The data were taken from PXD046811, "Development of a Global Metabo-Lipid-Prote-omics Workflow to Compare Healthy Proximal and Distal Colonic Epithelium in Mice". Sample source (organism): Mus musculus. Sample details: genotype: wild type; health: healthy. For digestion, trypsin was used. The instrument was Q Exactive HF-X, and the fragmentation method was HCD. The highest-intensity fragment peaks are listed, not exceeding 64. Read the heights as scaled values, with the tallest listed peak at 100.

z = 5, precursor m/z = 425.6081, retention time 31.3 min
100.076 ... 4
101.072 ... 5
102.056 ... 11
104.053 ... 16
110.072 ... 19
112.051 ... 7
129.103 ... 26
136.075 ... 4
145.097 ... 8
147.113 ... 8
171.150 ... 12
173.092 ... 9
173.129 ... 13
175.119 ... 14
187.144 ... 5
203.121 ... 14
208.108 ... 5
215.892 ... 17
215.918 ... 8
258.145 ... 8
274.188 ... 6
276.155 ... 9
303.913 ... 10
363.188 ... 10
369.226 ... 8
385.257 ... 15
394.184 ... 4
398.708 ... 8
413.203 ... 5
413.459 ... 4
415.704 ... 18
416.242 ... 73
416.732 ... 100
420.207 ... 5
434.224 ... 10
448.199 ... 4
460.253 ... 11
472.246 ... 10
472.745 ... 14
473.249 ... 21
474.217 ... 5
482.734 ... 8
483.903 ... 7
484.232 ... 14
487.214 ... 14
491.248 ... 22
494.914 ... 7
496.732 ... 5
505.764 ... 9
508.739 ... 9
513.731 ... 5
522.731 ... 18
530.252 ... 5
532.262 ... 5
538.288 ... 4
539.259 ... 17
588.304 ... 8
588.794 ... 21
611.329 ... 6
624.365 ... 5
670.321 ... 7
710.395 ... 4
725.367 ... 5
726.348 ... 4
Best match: KREEDEEGAVNAAHQGEVR - 99%
Chemical formula: C85H138N30O34
Calculated monoisotopic mass: 2122.9992 Da
Precursor error: +2.3 ppm
Intensity explained: 24%
Backbone bonds with an ion: 11 of 18
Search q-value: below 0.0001
From protein: Versican core protein (Vcan, E9PYH0)
Position in protein: 1693-1711
Organism: Mus musculus
Residues whose order the peaks leave open: K1-E6, E7-G8, G16-E17
Identified fragments: 491.248 [y9^2]; 110.072 [imm H]; 522.731 [b9^2]; 175.119 [y1]; 487.214 [b8^2]; 460.253 [y4]; 102.056 [imm E]; 363.188 [y6^2]; 434.224 [y8^2]; 482.734 [y9-17^2]; 588.304 [y5]; 398.708 [y7^2]; 274.188 [y2]; 101.072 [imm Q]; 532.262 [y10-17^2]; 725.367 [y6]; 513.731 [b9-18^2]; 394.184 [b6^2]